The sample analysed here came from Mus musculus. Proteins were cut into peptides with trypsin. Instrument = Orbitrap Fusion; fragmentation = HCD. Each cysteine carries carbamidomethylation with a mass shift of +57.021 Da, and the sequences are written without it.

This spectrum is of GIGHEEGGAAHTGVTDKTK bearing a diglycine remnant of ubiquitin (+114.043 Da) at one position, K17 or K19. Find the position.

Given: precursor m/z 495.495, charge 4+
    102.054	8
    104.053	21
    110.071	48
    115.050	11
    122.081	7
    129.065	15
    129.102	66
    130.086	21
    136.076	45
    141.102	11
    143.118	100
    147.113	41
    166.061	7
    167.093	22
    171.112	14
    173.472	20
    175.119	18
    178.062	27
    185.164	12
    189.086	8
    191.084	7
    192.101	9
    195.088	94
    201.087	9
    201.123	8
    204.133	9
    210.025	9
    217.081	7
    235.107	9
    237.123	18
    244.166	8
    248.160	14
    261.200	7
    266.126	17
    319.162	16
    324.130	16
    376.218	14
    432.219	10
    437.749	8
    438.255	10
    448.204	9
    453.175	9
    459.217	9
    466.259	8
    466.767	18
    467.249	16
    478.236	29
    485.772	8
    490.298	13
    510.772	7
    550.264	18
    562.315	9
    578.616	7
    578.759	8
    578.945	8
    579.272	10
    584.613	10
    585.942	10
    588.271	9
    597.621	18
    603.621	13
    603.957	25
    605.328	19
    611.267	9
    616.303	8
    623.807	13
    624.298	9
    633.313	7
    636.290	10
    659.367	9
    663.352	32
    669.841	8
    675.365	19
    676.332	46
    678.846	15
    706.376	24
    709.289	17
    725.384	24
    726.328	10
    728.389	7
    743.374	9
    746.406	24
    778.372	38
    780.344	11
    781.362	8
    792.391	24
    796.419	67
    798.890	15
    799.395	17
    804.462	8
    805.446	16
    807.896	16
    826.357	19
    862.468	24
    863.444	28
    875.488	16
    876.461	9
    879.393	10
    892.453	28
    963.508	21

The modified site is K17, giving GIGHEEGGAAHTGVTDK(gg)TK. K17 accounts for y1 at 147.113 and y2 at 248.160, which K19 cannot do.

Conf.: near certain, 99%
Ions assigned: {"y1 +K": 147.113, "y2 +T": 248.160, "y3 +K(gg)": 490.298, "y4 +D": 605.328, "y5 +T": 706.376, "y6 +V": 805.446, "y7 +G": 862.468, "y8 +T": 963.508, "y13^2": 678.846, "y14^2 +E": 743.374, "y15^2 +E": 807.896, "y16^3 +H": 584.613, "y17^3 +G": 603.621, "b2 +GI": 171.112, "b10": 879.393, "y1-H2O": 129.102, "y1-NH3": 130.086, "y13-H2O^2": 669.841, "y15-H2O^2": 798.890, "b13-H2O^2": 578.759, "a2": 143.118, "int. GHE": 324.130, "int. GHEE": 453.175, "int. TDK(gg)": 459.217, "E immonium": 102.054, "H immonium": 110.071, "y17^3 13C": 603.957, "y15-H2O^2 13C": 799.395}